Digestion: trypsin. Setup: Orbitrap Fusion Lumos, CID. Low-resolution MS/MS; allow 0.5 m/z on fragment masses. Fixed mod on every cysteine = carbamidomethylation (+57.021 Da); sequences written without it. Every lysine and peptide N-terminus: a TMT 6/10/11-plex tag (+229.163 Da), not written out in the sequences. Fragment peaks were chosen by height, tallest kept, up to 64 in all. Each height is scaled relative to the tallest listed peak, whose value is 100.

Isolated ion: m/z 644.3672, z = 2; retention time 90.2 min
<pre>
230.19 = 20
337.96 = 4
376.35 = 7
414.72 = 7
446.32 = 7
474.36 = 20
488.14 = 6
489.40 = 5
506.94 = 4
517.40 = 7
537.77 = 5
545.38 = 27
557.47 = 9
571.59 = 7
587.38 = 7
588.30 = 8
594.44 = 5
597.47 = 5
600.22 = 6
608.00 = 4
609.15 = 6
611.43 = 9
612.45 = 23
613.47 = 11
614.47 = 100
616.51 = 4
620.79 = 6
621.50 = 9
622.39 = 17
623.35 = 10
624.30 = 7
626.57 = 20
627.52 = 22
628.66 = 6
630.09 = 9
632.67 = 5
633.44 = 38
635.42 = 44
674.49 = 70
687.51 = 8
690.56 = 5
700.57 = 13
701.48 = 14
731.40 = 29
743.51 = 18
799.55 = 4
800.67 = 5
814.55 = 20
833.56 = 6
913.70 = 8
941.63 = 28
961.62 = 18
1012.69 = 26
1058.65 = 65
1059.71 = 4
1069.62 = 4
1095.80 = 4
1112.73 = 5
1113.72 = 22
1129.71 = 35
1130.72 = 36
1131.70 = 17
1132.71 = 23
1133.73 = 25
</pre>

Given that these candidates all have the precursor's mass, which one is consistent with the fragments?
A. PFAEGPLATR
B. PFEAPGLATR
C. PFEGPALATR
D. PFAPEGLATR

(A)

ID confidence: 0.99
Peak annotations: 446.32 a2, 474.36 b2, 517.40 a3, 545.38 b3, 557.47 y5, 597.47 y6-NH3, 614.47 y6, 635.42 parent-H2O^2+, 674.49 b4, 731.40 b5, 743.51 y7, 814.55 y8, 913.70 a7, 941.63 b7, 961.62 y9, 1012.69 b8, 1095.80 b9-H2O, 1113.72 b9